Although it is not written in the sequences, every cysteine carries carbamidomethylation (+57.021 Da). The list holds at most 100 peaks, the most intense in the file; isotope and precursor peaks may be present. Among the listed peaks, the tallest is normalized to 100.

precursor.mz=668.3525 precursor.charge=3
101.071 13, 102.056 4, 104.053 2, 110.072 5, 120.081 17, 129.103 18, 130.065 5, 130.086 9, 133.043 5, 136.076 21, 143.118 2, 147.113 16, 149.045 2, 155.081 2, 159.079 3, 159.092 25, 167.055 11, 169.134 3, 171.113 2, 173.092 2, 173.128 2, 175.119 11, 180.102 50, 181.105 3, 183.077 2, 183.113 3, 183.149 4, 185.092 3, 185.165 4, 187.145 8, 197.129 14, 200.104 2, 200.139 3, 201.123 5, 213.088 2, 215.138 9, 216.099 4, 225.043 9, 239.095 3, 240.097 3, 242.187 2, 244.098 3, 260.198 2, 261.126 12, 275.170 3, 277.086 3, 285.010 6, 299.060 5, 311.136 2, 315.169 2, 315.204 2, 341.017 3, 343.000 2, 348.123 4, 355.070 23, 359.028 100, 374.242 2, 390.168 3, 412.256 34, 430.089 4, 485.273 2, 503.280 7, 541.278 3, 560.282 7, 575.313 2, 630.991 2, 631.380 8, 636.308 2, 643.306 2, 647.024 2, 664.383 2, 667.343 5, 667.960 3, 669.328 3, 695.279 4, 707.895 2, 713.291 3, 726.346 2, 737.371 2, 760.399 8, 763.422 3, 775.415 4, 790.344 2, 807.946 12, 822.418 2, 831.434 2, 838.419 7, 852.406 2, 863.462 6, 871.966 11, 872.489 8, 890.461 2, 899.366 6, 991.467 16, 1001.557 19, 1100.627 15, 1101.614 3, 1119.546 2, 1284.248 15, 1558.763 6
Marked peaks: y1 at 147.113; y2 at 260.198; y3 at 374.242; y4 at 503.280; y5 at 631.380; y8 at 1001.557; y9 at 1100.627; y11^2 at 664.383; y12^2 at 707.895; y15^2 at 871.966; b2 at 261.126; b3 at 390.168; b7 at 790.344; y1-H2O at 129.103; y1-NH3 at 130.086; y2-H2O at 242.187; y4-H2O at 485.273; y13-NH3^2 at 763.422; y15-NH3^2 at 863.462; b2-CH4SO at 197.129; precursor-CH4SO^3 at 647.024; imm Q at 101.071; imm E at 102.056; imm M at 104.053
Peptide candidates:
- IM[+15.9949]EAQSNIVEQLKENIK (99%)
Modified residues: oxidation on M2
Elemental formula: C85H147N23O30S
Explained intensity: 23%
Backbone bonds with an ion: 12 of 16
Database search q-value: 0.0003
Organism: Trypanosoma brucei
Observed mass: 2002.036 Da

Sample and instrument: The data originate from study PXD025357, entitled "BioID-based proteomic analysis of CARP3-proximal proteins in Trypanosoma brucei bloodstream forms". Sampled organism(s): Trypanosoma brucei. The digest was prepared with trypsin. Analysis was carried out on Q Exactive. Peaks come from MaxQuant's processed lists, in which most multiply charged fragments are given as 1+.